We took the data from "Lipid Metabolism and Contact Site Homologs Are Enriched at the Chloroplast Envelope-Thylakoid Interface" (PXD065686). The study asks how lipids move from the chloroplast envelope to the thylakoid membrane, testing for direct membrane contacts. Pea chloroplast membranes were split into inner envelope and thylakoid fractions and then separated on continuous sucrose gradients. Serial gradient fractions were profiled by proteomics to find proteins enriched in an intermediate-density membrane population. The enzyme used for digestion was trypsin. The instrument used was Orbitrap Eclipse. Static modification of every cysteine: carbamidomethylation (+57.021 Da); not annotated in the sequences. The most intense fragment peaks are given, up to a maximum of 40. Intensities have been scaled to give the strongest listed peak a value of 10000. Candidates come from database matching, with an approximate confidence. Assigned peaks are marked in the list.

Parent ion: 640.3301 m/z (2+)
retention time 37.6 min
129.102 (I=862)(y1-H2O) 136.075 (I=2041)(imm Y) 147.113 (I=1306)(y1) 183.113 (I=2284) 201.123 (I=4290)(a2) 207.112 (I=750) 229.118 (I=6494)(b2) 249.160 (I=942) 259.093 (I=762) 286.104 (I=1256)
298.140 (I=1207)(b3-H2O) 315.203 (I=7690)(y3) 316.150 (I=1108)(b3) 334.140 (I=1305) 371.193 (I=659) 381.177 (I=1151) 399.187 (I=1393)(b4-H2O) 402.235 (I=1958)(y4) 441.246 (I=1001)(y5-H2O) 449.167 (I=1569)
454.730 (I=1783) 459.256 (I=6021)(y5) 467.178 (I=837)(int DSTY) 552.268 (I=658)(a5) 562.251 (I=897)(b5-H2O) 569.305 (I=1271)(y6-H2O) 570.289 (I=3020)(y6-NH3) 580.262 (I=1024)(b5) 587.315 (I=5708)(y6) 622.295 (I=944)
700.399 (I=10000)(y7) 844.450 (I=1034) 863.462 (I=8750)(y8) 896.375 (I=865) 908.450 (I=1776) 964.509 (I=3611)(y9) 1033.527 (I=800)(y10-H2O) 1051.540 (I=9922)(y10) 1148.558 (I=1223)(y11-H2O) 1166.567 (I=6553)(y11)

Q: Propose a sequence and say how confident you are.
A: IDSTYLQGSPAK
How sure: 0.99

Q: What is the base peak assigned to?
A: m/z 700.399, ion y7, the last 7 residues (LQGSPAK), charge 1+.